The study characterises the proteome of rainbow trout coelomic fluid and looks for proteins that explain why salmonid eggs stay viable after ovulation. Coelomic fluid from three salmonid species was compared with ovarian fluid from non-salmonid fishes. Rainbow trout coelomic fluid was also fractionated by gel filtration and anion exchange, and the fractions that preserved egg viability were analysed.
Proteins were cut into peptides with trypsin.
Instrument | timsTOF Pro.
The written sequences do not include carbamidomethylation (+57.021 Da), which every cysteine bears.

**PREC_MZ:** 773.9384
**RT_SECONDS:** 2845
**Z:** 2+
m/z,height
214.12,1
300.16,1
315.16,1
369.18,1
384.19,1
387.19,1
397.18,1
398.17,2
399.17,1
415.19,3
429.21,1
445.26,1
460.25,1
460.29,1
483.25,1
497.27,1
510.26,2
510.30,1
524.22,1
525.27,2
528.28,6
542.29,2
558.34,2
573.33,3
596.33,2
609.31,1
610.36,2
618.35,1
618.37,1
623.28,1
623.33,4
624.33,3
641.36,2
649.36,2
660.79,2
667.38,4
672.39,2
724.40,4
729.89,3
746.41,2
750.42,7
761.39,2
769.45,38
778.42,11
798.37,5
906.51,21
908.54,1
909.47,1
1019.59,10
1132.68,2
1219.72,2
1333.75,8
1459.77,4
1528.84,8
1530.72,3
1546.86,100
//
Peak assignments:
precursor: 1546.86
y7: 769.45
y8: 906.51
b7: 778.42
y9: 1019.59
y12: 1333.75
a7: 750.42
b5: 528.28
y13++: 724.40
y12++: 667.38
b6-NH3: 624.33
y5: 573.33
b4: 415.19
y10: 1132.68
b7-NH3: 761.39
y11: 1219.72
y6: 672.39
b4-NH3: 398.17
b6: 641.36
b5-H2O: 510.26
b12-H2O++: 649.36
y11++: 610.36
NNSL internal: 429.21
y4: 460.25
NSL internal: 315.16
a4: 387.19
y9++: 510.30
b2: 214.12
b4-H2O: 397.18
Hits:
* VNNSLLHPVIVEGR (confidence 99%)
Chemical formula: C68H115N21O20 | Precursor mass error: -0.3 ppm | Share of listed intensity explained: 81% | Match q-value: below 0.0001 | Protein: Xaa-Pro dipeptidase (LOC109075421, A0A9Q9XEP1) | Residues: 172-185 | Stretches of unproven order: V11-R14